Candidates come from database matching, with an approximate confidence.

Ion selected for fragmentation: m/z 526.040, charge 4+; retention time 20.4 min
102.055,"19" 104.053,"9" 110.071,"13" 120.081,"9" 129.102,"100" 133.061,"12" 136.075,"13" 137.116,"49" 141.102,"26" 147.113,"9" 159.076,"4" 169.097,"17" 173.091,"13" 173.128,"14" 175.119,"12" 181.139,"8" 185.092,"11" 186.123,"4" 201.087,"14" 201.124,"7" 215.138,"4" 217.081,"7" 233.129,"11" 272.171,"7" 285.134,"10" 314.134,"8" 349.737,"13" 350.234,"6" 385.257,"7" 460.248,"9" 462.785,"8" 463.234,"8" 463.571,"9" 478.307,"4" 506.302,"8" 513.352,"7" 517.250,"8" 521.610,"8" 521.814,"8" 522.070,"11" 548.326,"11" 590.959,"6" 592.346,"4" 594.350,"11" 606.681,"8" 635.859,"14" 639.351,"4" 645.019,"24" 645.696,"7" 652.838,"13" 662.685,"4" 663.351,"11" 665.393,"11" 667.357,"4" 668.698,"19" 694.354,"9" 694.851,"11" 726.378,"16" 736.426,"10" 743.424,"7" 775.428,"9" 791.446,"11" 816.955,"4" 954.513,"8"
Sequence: PAN(+0.98)GKFSKSATSPEGKKLPR
P(correct): 99%
Modified residues: deamidation on N3 | Elemental formula: C92H153N27O29 | Bond coverage: 14 of 19 | Protein match: Elongation factor 2 (EEF2, P13639) | Protein positions: 268-287 | Organism: Homo sapiens | Neutral mass: 2100.131 Da | Order taken from the database: G4-K5, S7-K8, A10-T11, P13-E14, G15-K16
Ions assigned:
a2	141.102
y18^3	645.019
E immonium	102.055
y19^3	668.698
b2	169.097
y12^2	635.859
y6^2	349.737
y1	175.119
F immonium	120.081
int(SPE)	314.134
y9^2	506.302
y17^3	606.681
y8^2	462.785
y2	272.171
y14^2	743.424
y4	513.352
y3	385.257
y15^2	816.955
y11^2	592.346

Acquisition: The origin of the sample is Homo sapiens. Conditions of this sample: material: cell lysate; method: SILAC, Q Exactive; silac pair: MCF-10A vs MCF-7. The fragmentation method was HCD.